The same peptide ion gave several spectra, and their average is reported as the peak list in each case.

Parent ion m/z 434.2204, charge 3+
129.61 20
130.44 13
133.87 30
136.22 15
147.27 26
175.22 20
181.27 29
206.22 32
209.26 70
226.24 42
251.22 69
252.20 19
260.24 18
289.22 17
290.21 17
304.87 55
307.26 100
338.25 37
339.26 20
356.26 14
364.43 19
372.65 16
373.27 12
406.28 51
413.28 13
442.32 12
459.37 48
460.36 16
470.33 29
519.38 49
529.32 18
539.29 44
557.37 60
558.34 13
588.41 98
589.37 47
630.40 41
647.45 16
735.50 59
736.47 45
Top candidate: HAFGGSPQIVC[+57.0215]K, 99%
Molecular formula: C57H89N17O16S
Cleavages seen: 10 of 11
Peaks accounted for: 147.27 [y1] | 307.26 [y2] | 406.28 [y3] | 519.38 [y4] | 260.24 [y4(2+)] | 647.45 [y5] | 209.26 [b2] | 356.26 [b3] | 413.28 [b4] | 470.33 [b5] | 557.37 [b6] | 289.22 [y2-H2O] | 338.25 [b3-H2O] | 181.27 [a2] | 442.32 [a5] | 558.34 [b6 isotope]

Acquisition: organism=Zea mays. Ions fragmented via HCD. Fragment m/z values are accurate only to about 0.5.